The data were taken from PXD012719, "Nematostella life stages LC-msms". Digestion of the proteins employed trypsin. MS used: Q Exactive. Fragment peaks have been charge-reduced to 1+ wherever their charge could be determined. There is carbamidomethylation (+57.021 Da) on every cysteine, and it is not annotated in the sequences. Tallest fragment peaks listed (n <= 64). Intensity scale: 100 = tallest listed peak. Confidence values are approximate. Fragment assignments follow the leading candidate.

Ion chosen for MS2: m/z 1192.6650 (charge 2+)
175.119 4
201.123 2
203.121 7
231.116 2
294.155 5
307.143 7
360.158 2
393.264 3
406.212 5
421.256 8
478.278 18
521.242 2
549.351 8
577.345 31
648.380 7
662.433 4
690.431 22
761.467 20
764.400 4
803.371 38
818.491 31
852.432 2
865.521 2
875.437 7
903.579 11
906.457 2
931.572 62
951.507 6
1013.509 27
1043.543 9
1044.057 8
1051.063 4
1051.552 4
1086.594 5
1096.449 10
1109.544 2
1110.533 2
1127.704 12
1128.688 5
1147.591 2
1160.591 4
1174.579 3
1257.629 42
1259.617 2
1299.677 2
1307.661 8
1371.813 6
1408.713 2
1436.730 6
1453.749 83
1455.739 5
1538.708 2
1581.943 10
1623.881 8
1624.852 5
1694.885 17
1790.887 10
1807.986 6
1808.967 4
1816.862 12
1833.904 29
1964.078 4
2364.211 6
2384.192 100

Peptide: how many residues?
Number of residues: 23.

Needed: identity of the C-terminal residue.
Lysine (K).

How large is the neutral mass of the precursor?
Result 2383.315 Da; calc: (m/z − 1.00728) × 2.

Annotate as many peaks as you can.
294.155 (internal VHG), 307.143 (y2), 393.264 (a4), 406.212 (y3), 421.256 (b4), 478.278 (b5), 521.242 (y4), 549.351 (a6), 577.345 (b6), 662.433 (a7), 690.431 (b7), 761.467 (b8), 803.371 (y7), 818.491 (b9), 903.579 (a10), 931.572 (b10), 1013.509 (y9), 1051.063 (y20++), 1127.704 (b12), 1160.591 (y10), 1257.629 (y11), 1371.813 (b14), 1436.730 (y13-NH3), 1453.749 (y13), 1581.943 (b16), 1694.885 (y16), 1807.986 (y17), 1964.078 (y19)

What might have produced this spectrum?
AIVHGVIAGIPVPFPLPNADVCK
Confidence: 99%